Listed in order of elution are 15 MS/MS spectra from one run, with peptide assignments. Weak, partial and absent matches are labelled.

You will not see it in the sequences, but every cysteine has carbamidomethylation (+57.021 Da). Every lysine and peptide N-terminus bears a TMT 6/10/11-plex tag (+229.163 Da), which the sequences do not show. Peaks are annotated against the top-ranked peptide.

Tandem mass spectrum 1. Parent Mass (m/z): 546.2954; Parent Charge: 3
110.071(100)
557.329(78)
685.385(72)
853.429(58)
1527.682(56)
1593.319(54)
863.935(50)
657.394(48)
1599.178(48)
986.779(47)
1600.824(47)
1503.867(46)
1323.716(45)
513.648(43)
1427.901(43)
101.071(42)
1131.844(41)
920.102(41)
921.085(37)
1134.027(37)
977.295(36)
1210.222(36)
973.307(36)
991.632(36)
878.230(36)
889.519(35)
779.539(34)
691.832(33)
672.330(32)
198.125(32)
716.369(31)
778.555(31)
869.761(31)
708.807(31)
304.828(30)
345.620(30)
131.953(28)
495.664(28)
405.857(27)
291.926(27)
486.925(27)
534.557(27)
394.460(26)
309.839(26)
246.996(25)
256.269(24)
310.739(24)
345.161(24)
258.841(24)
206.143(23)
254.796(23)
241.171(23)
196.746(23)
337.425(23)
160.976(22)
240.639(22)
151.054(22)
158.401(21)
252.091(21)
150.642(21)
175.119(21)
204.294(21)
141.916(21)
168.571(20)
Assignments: 175.119: y1, 716.369: y6, 853.429: y7, 557.329: b3, 685.385: b4, 657.394: a4, 101.071: Q immonium, 110.071: H immonium
Proposed sequence: QAQQVHTSPQQR
Match confidence: 90%
Calculated monoisotopic mass: 1635.8644 Da | Error: -0.0 ppm

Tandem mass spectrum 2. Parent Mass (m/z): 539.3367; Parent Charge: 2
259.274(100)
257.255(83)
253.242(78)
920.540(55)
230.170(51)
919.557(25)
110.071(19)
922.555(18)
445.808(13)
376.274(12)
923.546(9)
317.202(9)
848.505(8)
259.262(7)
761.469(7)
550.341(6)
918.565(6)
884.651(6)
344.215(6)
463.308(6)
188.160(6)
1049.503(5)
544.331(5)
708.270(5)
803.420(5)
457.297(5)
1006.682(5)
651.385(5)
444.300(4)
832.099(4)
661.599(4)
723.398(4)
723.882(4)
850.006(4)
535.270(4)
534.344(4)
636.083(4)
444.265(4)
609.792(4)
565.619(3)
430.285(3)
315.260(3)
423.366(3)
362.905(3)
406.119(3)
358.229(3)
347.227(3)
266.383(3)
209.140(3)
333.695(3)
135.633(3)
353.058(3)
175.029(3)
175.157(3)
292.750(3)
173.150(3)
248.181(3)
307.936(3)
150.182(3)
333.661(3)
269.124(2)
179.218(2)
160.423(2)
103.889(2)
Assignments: 376.274: y1, 463.308: y2, 534.344: y3, 761.469: y6, 317.202: b1, 430.285: b2, 544.331: b4, 230.170: intact tag
Proposed sequence: SLGGASK
Match confidence: 90%
Calculated monoisotopic mass: 1076.6596 Da | Error: -0.7 ppm | Taxon: Mytilus galloprovincialis

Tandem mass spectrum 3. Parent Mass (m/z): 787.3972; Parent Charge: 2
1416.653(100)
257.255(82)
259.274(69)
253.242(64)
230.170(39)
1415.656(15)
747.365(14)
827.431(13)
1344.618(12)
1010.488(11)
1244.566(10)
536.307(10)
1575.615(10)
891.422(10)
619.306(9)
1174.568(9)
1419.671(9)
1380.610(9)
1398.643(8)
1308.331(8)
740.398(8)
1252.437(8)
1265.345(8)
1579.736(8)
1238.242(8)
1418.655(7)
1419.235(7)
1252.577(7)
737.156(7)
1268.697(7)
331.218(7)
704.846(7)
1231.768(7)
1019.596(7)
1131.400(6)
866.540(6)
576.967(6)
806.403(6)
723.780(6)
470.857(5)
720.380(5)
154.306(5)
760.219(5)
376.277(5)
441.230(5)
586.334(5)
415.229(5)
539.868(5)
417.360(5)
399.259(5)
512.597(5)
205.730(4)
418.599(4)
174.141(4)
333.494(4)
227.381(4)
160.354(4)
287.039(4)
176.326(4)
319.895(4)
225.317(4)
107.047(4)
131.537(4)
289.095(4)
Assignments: 376.277: y1, 536.307: y2, 740.398: y4, 827.431: y5, 331.218: b1, 619.306: b3, 747.365: b4, 891.422: b6, 230.170: intact tag
Proposed sequence: TCQQSGFCK
Match confidence: 90%
Calculated monoisotopic mass: 1572.7794 Da | Error: +0.3 ppm | Taxon: Mytilus galloprovincialis

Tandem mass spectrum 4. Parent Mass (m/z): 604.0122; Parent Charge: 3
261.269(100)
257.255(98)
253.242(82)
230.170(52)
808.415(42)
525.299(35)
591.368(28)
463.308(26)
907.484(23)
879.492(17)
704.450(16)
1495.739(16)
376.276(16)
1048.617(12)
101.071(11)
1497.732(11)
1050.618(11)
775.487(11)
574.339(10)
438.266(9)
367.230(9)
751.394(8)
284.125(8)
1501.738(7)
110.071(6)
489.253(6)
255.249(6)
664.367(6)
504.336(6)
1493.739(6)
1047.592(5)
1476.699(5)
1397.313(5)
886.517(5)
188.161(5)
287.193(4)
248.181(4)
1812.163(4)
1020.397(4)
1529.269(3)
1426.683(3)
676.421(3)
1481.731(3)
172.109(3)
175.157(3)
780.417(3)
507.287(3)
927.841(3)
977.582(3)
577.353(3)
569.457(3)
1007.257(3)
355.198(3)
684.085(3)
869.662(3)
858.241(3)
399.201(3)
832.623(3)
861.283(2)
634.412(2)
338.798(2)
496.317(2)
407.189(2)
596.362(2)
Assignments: 376.276: y1, 463.308: y2, 591.368: y3, 704.450: y4, 775.487: y5, 367.230: b1, 438.266: b2, 525.299: b3, 751.394: b5, 808.415: b6, 907.484: b7, 574.339: y3-NH3, 886.517: y6-NH3, 507.287: b3-H2O, 780.417: a6, 879.492: a7, 284.125: internal PEG, 101.071: Q immonium, 110.071: H immonium, 230.170: intact tag
Proposed sequence: HASPEGVQALQSK
Match confidence: 99%
Calculated monoisotopic mass: 1809.0150 Da | Error: -0.1 ppm | Taxon: Mytilus galloprovincialis

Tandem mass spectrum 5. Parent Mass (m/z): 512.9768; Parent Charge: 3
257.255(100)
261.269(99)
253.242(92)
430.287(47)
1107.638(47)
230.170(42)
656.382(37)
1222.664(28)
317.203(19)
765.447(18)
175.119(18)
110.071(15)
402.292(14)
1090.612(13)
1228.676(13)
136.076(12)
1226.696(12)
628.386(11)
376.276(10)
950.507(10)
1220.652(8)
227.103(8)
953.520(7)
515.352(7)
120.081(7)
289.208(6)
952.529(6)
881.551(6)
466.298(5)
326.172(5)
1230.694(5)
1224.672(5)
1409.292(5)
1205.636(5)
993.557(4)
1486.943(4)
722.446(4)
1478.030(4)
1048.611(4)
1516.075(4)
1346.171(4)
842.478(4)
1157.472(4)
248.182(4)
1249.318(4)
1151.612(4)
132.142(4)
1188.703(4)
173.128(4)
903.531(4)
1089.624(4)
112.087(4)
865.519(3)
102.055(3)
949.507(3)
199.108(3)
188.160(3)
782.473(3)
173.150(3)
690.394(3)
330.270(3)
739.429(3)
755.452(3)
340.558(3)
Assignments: 175.119: y1, 782.473: y4, 1107.638: y7, 317.203: b1, 430.287: b2, 656.382: b4, 755.452: b5, 842.478: b6, 515.352: y2-NH3, 765.447: y4-NH3, 993.557: y6-NH3, 1089.624: y7-H2O, 1090.612: y7-NH3, 289.208: a1, 402.292: a2, 628.386: a4, 326.172: internal PEV, 102.055: E immonium, 112.087: R-NH3 immonium, 136.076: Y immonium, 230.170: intact tag
Proposed sequence: SIPEVSYKR
Match confidence: 99%
Calculated monoisotopic mass: 1535.9077 Da | Error: +0.6 ppm | Taxon: Mytilus galloprovincialis

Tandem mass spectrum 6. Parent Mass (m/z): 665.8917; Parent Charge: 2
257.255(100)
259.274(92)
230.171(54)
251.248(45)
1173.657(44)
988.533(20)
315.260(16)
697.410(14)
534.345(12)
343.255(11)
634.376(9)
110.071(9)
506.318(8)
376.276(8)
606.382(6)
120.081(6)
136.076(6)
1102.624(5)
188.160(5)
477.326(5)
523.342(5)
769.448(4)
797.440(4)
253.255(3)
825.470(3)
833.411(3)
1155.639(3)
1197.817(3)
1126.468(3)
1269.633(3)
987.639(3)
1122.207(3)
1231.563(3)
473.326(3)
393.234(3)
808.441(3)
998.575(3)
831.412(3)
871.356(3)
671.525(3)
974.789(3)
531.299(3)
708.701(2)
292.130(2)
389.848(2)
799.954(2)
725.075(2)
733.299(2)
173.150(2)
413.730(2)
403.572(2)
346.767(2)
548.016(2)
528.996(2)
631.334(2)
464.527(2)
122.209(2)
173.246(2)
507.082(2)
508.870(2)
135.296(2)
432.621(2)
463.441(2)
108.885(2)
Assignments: 376.276: y1, 477.326: y2, 534.345: y3, 697.410: y4, 825.470: y5, 988.533: y6, 343.255: b1, 506.318: b2, 634.376: b3, 797.440: b4, 808.441: y5-NH3, 315.260: a1, 606.382: a3, 769.448: a4, 136.076: Y immonium, 230.171: intact tag
Proposed sequence: IYQYGTK
Match confidence: 99%
Calculated monoisotopic mass: 1329.7698 Da | Error: -0.7 ppm

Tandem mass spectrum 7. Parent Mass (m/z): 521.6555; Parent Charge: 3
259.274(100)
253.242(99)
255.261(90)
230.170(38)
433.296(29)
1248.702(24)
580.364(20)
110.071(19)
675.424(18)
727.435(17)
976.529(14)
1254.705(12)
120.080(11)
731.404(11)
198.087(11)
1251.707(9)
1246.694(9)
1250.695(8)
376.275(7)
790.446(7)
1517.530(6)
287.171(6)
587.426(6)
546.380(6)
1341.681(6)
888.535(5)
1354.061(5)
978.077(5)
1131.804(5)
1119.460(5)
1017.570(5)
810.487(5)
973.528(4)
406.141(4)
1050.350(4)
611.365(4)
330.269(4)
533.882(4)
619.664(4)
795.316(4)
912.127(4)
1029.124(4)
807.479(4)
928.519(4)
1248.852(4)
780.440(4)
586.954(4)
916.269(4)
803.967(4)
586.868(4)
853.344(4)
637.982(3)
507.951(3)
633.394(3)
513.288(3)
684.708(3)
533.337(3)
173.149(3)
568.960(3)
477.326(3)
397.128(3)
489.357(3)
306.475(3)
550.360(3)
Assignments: 376.275: y1, 433.296: y2, 546.380: y3, 675.424: y4, 790.446: y5, 976.529: y6, 587.426: b1, 888.535: b3, 1017.570: b4, 230.170: intact tag
Proposed sequence: KWDELGK
Match confidence: 90%
Calculated monoisotopic mass: 1561.9437 Da | Error: +0.6 ppm

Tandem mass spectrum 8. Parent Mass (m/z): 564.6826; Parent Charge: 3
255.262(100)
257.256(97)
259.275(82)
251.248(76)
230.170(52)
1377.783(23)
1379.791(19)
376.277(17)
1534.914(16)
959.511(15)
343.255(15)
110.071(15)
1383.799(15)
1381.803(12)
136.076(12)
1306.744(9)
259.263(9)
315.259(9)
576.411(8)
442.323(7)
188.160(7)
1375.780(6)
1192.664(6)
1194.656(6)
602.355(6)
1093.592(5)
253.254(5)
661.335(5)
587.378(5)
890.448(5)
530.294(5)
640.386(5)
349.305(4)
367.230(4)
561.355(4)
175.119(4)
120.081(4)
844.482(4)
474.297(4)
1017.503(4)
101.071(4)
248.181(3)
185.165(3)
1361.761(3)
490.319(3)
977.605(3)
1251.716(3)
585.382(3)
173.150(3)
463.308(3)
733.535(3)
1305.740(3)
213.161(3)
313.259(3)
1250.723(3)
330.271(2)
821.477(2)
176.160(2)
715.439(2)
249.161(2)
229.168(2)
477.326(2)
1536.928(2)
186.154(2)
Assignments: 376.277: y1, 733.535: y2, 977.605: y4, 1250.723: y6, 343.255: b1, 442.323: b2, 602.355: b3, 715.439: b4, 844.482: b5, 959.511: b6, 315.259: a1, 230.170: intact tag, 1251.716: y6 M+1
Proposed sequence: LVCLEDKK
Match confidence: 90%
Calculated monoisotopic mass: 1691.0260 Da | Error: -0.0 ppm | Taxon: Mytilus galloprovincialis

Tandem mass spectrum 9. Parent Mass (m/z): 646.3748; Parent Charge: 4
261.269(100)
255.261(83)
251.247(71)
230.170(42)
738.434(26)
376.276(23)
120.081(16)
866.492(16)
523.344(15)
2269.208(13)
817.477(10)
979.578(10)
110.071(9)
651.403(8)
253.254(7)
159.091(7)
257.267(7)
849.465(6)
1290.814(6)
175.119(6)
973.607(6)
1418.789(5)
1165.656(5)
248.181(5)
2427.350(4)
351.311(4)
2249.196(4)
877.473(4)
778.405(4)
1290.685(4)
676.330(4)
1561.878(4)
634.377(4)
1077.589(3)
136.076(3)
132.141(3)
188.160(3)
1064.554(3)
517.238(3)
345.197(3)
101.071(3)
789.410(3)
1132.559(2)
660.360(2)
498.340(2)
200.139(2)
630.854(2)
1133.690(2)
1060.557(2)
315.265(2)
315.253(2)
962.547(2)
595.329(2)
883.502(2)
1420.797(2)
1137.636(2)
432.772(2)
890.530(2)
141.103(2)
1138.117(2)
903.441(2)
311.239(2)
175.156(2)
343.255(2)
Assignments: 376.276: y1, 523.344: y2, 651.403: y3, 738.434: y4, 866.492: y5, 979.578: y6, 1165.656: y7, 883.502: y10^2, 345.197: b1, 817.477: b3, 1060.557: b5, 634.377: y3-NH3, 849.465: y5-NH3, 962.547: y6-NH3, 101.071: Q immonium, 120.081: F immonium, 159.091: W immonium, 230.170: intact tag
Proposed sequence: DKDENKWLQSQFK
Match confidence: 99%
Calculated monoisotopic mass: 2581.4676 Da | Error: +1.0 ppm

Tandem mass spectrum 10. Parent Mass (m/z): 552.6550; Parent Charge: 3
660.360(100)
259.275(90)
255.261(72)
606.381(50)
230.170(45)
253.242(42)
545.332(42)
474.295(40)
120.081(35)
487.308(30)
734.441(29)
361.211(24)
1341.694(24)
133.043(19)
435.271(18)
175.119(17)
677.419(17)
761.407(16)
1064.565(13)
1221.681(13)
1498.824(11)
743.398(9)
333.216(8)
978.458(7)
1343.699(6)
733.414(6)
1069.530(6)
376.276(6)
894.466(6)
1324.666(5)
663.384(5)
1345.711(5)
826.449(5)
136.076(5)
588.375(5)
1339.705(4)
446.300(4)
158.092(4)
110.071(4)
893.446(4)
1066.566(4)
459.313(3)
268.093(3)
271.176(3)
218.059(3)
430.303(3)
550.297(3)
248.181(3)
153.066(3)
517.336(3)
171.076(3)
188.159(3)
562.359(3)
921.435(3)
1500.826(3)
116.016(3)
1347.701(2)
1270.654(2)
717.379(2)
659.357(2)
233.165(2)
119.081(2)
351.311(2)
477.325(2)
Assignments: 175.119: y1, 435.271: y3, 550.297: y4, 663.384: y5, 826.449: y6, 1069.530: y8, 1221.681: b6, 158.092: y1-NH3, 271.176: y2-NH3, 120.081: F immonium, 136.076: Y immonium, 230.170: intact tag
Proposed sequence: KNEYLDFLR
Match confidence: 90%
Calculated monoisotopic mass: 1654.9448 Da | Error: -1.0 ppm

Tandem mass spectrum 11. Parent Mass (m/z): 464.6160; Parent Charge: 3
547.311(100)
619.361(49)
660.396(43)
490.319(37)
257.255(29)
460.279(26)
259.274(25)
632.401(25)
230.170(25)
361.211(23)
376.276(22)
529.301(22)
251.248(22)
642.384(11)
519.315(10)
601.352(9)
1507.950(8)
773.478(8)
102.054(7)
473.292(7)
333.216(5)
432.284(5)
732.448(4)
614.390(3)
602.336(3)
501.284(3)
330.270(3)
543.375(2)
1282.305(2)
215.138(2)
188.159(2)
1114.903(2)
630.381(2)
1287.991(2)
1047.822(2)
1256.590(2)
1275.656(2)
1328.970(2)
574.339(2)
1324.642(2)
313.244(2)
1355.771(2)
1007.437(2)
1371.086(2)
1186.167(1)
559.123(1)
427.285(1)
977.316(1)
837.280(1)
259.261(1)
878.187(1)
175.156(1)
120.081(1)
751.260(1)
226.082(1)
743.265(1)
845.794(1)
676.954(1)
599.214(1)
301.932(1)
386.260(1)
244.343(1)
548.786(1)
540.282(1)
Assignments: 376.276: y1, 490.319: y2, 619.361: y3, 732.448: y4, 361.211: b1, 460.279: b2, 547.311: b3, 660.396: b4, 773.478: b5, 473.292: y2-NH3, 601.352: y3-H2O, 602.336: y3-NH3, 529.301: b3-H2O, 642.384: b4-H2O, 333.216: a1, 432.284: a2, 519.315: a3, 632.401: a4, 102.054: E immonium, 230.170: intact tag
Proposed sequence: MVSLIENK
Match confidence: 99%
Calculated monoisotopic mass: 1390.8260 Da | Error: +0.1 ppm | Taxon: Mytilus galloprovincialis

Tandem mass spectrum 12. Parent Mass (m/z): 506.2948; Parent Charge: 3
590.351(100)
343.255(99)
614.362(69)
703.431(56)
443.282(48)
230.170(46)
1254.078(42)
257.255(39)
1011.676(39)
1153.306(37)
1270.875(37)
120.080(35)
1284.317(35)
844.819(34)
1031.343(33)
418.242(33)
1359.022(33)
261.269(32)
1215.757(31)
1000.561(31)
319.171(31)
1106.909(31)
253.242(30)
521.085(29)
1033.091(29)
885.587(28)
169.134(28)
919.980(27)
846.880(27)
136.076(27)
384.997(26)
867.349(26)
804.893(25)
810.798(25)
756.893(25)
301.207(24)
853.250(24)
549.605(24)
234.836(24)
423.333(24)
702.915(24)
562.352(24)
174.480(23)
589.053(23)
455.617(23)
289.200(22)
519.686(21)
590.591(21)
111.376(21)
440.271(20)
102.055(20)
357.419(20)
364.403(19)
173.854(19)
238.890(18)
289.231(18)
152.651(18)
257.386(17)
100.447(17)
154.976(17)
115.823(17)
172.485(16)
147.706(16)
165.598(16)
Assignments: 319.171: y3, 418.242: y4, 614.362: y6, 443.282: b3, 590.351: b4, 703.431: b5, 1000.561: b8, 562.352: a4, 102.055: E immonium, 120.080: F immonium, 230.170: intact tag
Proposed sequence: GGVFLEAPVVGSR
Match confidence: 99%
Calculated monoisotopic mass: 1515.8612 Da | Error: +0.9 ppm | Taxon: Mytilus galloprovincialis

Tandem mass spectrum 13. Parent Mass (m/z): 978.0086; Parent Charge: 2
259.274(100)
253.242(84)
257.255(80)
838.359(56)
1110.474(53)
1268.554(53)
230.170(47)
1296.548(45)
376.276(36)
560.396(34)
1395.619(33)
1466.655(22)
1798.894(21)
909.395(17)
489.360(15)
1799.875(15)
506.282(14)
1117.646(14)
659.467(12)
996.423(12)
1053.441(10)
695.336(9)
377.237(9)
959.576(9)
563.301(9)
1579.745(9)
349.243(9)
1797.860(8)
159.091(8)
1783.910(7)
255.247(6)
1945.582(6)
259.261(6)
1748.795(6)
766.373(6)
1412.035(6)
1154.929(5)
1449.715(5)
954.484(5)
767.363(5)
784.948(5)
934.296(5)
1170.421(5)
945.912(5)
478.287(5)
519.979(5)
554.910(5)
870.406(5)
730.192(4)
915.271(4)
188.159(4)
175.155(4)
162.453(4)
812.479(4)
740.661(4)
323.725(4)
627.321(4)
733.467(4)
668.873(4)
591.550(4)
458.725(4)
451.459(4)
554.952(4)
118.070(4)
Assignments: 376.276: y1, 489.360: y2, 560.396: y3, 659.467: y4, 959.576: y7, 1117.646: y9, 1449.715: y12, 377.237: b1, 506.282: b2, 563.301: b3, 838.359: b5, 909.395: b6, 996.423: b7, 1053.441: b8, 1110.474: b9, 1296.548: b10, 1395.619: b11, 1466.655: b12, 1579.745: b13, 349.243: a1, 478.287: a2, 1268.554: a10, 159.091: W immonium, 230.170: intact tag
Proposed sequence: FEGCDASGGWVAIK
Match confidence: 99%
Calculated monoisotopic mass: 1954.0024 Da | Error: +0.1 ppm | Taxon: Mytilus galloprovincialis

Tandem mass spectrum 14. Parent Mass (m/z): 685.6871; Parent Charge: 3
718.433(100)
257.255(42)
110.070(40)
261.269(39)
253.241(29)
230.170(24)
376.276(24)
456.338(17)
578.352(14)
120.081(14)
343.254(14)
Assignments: 376.276: y1, 578.352: y3, 343.254: b1, 456.338: b2, 718.433: b4, 110.070: H immonium, 120.081: F immonium, 230.170: intact tag
Proposed sequence: LIFDHDMFNDAMK
Match confidence: 90%
Calculated monoisotopic mass: 2054.0371 Da | Error: +1.2 ppm | Taxon: Mytilus galloprovincialis

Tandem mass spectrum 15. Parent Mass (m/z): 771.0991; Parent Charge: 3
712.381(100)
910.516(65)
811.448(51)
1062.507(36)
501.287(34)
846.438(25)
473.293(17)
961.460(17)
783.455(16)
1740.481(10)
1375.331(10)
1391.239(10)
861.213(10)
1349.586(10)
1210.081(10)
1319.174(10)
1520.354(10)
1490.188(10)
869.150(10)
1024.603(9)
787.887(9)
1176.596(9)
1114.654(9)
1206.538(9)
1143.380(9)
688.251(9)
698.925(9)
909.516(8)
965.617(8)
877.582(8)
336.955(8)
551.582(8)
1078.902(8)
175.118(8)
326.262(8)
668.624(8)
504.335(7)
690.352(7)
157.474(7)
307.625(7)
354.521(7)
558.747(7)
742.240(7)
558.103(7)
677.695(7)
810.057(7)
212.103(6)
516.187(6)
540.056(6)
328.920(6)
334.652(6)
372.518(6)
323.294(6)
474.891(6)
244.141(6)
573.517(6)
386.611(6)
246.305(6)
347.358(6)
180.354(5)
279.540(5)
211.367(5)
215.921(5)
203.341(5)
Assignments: 175.118: y1, 690.352: y6, 846.438: y8, 961.460: y9, 1062.507: y10, 501.287: b3, 712.381: b5, 811.448: b6, 910.516: b7, 244.141: y2-H2O, 473.293: a3, 783.455: a6, 212.103: internal PN
Proposed sequence: DGVPNVVIILTDGVSNINSR
Match confidence: 45%
Next best: DGVPNVVLILTDGVSNINSR - 45%
The I/L forms fit the peaks equally well.

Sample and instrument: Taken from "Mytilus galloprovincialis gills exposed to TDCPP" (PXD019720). Organism(s): Mytilus galloprovincialis. Sample details: run type: fraction series; material: gills; mixed conditions: control, solvent control (acetone) and TDCPP 10 µg/L at 7 and 28 days; extract: high pH reversed-phase peptide fraction; fraction: fraction 6. The proteins underwent trypsin digestion. Note that the instrument was LTQ Orbitrap Elite.